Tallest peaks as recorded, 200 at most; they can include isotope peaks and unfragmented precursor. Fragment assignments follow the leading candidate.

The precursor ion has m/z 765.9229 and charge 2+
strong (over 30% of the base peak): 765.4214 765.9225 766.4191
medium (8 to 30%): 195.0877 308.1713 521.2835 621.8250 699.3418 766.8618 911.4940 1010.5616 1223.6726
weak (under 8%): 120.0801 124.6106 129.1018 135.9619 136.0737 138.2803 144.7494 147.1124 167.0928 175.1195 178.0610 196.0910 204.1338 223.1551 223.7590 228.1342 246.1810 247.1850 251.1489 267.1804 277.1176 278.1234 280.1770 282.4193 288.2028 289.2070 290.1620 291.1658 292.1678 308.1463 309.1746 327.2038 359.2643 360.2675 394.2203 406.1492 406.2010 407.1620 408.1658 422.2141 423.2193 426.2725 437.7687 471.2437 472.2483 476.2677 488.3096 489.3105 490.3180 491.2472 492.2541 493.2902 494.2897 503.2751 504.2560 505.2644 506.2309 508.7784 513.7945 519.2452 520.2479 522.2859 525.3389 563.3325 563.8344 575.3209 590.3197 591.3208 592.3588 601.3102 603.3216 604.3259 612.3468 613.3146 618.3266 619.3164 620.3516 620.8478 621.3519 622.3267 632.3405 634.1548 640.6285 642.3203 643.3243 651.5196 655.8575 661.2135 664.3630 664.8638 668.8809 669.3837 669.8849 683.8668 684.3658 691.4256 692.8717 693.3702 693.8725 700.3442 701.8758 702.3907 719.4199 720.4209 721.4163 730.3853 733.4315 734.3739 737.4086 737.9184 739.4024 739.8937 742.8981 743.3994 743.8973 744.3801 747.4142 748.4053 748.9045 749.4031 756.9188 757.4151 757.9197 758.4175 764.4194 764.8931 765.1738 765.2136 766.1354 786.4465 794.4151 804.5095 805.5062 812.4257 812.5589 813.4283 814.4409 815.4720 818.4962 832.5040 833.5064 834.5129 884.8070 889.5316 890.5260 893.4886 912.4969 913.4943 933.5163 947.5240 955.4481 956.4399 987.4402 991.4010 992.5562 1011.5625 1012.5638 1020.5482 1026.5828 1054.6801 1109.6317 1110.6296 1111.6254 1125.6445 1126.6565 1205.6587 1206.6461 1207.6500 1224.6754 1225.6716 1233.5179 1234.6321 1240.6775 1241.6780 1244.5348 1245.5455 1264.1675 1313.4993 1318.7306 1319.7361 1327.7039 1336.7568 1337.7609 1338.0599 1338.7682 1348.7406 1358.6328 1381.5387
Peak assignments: 147.1124 [y1]; 204.1338 [y2]; 291.1658 [y3]; 505.2644 [y5]; 642.3203 [y6]; 699.3418 [y7]; 812.4257 [y8]; 911.4940 [y9]; 1010.5616 [y10]; 1109.6317 [y11]; 1223.6726 [y12]; 612.3468 [y12++]; 1336.7568 [y13]; 668.8809 [y13++]; 737.4086 [y14++]; 195.0877 [b2]; 308.1713 [b3]; 422.2141 [b4]; 521.2835 [b5]; 620.3516 [b6]; 719.4199 [b7]; 832.5040 [b8]; 889.5316 [b9]; 1026.5828 [b10]; 513.7945 [b10++]; 1125.6445 [b11]; 563.3325 [b11++]; 1240.6775 [b12]; 1327.7039 [b13]; 664.3630 [b13++]; 692.8717 [b14++]; 129.1018 [y1-H2O]; 794.4151 [y8-H2O]; 893.4886 [y9-H2O]; 992.5562 [y10-H2O]; 1205.6587 [y12-H2O]; 1206.6461 [y12-NH3]; 1319.7361 [y13-NH3]; 290.1620 [b3-H2O]; 503.2751 [b5-H2O]; 504.2560 [b5-NH3]; 603.3216 [b6-NH3]; 702.3907 [b7-NH3]; 815.4720 [b8-NH3]; 683.8668 [b14-H2O++]; 167.0928 [a2]; 280.1770 [a3]; 394.2203 [a4]; 493.2902 [a5]; 592.3588 [a6]; 691.4256 [a7]; 804.5095 [a8]; 756.9188 [precursor-H2O++]; 757.4151 [precursor-NH3++]; 765.9225 [precursor++]; 223.1551 [int. HI-CO]; 228.1342 [int. IN]; 251.1489 [int. HI]; 327.2038 [int. INV]; 426.2725 [int. INVV]; 196.0910 [b2 iso1]; 292.1678 [y3 iso1]; 309.1746 [b3 iso1]; 423.2193 [b4 iso1]; 494.2897 [a5 iso1]; 522.2859 [b5 iso1]; 563.8344 [b11++ iso1]; 604.3259 [b6-NH3 iso1]; 621.3519 [b6 iso1]; 643.3243 [y6 iso1]; 664.8638 [b13++ iso1]; 669.3837 [y13++ iso1]; 669.8849 [y13++ iso2]; 684.3658 [b14-H2O++ iso1]; 693.3702 [b14++ iso1]; 693.8725 [b14++ iso2]; 700.3442 [y7 iso1]; 720.4209 [b7 iso1]; 757.9197 [precursor-NH3++ iso1]; 758.4175 [precursor-NH3++ iso2]; 766.4191 [precursor++ iso1]; 805.5062 [a8 iso1]; 813.4283 [y8 iso1]; 833.5064 [b8 iso1]; 834.5129 [b8 iso2]; 912.4969 [y9 iso1]; 913.4943 [y9 iso2]; 1011.5625 [y10 iso1]; 1012.5638 [y10 iso2]; 1110.6296 [y11 iso1]; 1111.6254 [y11 iso2]; 1126.6565 [b11 iso1]; 1207.6500 [y12-NH3 iso1]; 1224.6754 [y12 iso1]; 1225.6716 [y12 iso2]; 1241.6780 [b12 iso1]; 1337.7609 [y13 iso1]; 1338.7682 [y13 iso2]
Assignment: GHINVVVIGHVDSGK
Confidence: 99%
Modified residues: none
Formula: C67H111N21O20
Monoisotopic mass: 1529.8314 Da
Intensity explained: 65%
Observed mass: 1529.831 Da

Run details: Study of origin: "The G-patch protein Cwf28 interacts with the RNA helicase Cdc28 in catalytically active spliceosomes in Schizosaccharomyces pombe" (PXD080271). This one is from Schizosaccharomyces pombe. The study asks which proteins associate with the essential fission yeast G-patch protein Cwf28, to place it within the spliceosome. Native Cwf28-containing complexes were isolated by tandem affinity purification from a TAP-tagged strain and identified by LC-MS/MS. Two biological replicates were each measured in technical duplicate, with no control pulldown. Sample details: strain: h- cwf28-TAP::KanMX4; genotype: Cwf28 C-terminally TAP-tagged; material: tandem affinity purification eluate from cells; treatment: bait: Cwf28-TAP; medium: YE + 5S, 32 °C; extract: tandem affinity purification, tryptic digest. enzyme=trypsin. The measurements used LTQ Orbitrap Elite as the mass spectrometer and HCD for fragmentation.